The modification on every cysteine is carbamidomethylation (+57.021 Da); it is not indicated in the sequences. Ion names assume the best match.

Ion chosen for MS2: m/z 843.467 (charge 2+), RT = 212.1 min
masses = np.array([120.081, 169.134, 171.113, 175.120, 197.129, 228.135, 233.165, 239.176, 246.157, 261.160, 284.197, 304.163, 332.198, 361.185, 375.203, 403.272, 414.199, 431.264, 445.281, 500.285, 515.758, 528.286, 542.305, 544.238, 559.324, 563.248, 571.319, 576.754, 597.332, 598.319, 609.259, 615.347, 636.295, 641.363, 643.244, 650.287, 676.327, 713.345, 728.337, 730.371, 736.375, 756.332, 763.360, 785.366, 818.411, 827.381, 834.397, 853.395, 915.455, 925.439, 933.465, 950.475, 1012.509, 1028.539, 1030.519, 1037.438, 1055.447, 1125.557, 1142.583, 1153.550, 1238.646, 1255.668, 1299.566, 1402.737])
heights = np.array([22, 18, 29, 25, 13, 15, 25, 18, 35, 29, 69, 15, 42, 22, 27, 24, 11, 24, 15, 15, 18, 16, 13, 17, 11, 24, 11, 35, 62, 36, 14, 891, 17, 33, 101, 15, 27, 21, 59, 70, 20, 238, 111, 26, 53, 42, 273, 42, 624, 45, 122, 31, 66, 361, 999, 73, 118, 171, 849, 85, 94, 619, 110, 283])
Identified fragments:
175.120 y1
304.163 y2
615.347 y5
730.371 y6
915.455 y8
1028.539 y9
1142.583 y10
1255.668 y11
1402.737 y12
171.113 b2
284.197 b3
431.264 b4
500.285 y4-H2O
597.332 y5-H2O
598.319 y5-NH3
713.345 y6-NH3
414.199 y7-NH3(2+)
1125.557 y10-NH3
1238.646 y11-NH3
641.363 b6-NH3
403.272 a4
228.135 internal LN
233.165 internal LF-CO
261.160 internal LF
332.198 internal ALF
375.203 internal FLN
445.281 internal ALFL
120.081 imm F
Plausible peptides:
1. VALFLNLANDPTIER (99%)
Modified residues: none | Molecular formula: C76H124N20O23 | Monoisotopic mass: 1684.9148 Da | Explained intensity: 61% | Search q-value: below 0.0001 | Precursor neutral mass: 1684.919 Da | Residues whose order the peaks leave open: V1-A2, A8-N9, P11-I13

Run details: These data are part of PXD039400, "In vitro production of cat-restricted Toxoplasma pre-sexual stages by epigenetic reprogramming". The study covers Homo sapiens and Toxoplasma gondii RH. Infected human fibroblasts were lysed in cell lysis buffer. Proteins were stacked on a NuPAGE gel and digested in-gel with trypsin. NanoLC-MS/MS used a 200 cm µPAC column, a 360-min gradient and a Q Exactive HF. The sample: strain: RH AP2XII-1 mAID / AP2XI-2 mAID; material: infected human foreskin fibroblast cells; genotype: AP2XII-1 and AP2XI-2 conditional double knockdown (auxin-inducible degron); treatment: indole-3-acetic acid (AP2 depletion); time: 48 h; medium: DMEM with 10% fetal bovine serum. Cleavage enzyme: trypsin. Instrument = Q Exactive HF.